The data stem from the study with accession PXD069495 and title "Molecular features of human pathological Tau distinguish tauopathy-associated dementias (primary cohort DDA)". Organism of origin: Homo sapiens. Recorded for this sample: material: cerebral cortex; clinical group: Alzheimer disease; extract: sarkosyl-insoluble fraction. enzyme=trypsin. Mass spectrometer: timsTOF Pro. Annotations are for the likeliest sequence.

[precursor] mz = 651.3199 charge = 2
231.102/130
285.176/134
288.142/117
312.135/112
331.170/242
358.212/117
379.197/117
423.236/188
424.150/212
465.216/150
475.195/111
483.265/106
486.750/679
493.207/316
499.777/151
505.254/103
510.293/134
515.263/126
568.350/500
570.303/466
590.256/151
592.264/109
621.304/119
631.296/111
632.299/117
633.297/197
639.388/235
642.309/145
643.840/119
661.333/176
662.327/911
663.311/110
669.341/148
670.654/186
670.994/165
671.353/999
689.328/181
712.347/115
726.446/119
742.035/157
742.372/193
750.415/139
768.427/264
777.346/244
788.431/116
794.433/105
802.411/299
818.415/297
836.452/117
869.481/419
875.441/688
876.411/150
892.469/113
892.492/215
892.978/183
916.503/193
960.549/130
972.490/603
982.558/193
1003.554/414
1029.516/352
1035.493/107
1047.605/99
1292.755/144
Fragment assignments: y3+ +TFR at 423.236; y4+ +F at 570.303; y5+ +T at 671.353; y6+ +F at 818.415; y7+ +G at 875.441; y8+ +P at 972.490; y8++ at 486.750; y9+ +G at 1029.516; y9++ at 515.263; b5-H2O+ at 312.135; parent-H2O++ at 642.309
Interpretation: AGSGGPGFTFTFR
Certainty: 99%
Next best: none found
Mods: none; Theoretical neutral mass: 1300.6200 Da; Share of listed intensity explained: 32%; Source protein: DnaJ homolog subfamily B member 2 (DNAJB2, P25686); Peptide ends: one end was not made by the enzyme; Order not fixed by the main ion series: A1-G4, T11-R13